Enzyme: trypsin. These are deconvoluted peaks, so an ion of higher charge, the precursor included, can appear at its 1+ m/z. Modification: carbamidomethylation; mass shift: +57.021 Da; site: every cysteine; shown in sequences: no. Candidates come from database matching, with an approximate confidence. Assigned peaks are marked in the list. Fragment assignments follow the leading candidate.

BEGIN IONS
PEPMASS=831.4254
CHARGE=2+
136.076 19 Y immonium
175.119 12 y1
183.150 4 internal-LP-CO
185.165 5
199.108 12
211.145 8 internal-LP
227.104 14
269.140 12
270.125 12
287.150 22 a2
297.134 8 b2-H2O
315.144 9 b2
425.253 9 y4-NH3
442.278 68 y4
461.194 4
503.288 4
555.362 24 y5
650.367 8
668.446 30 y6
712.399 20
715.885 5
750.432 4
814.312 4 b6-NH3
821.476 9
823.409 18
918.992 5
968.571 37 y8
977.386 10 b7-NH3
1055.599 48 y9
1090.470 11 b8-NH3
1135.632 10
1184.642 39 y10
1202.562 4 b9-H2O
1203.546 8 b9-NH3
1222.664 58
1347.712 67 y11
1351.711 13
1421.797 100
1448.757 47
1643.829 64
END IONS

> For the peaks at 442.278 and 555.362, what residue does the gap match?
The spacing of 113.084 matches leucine or isoleucine (L/I), whose residue mass is 113.084.

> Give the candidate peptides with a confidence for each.
QWYESHYLLPLGR
Estimated confidence: 99%

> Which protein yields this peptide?
Small ribosomal subunit protein eS8 (RpS8, Q8WQI5, Spodoptera frugiperda), residues 111 to 123; it is shared, with other genes numbering 3.

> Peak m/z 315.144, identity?
The m/z 315.144 peak is b2, meaning the first 2 residues (QW), charge 1+.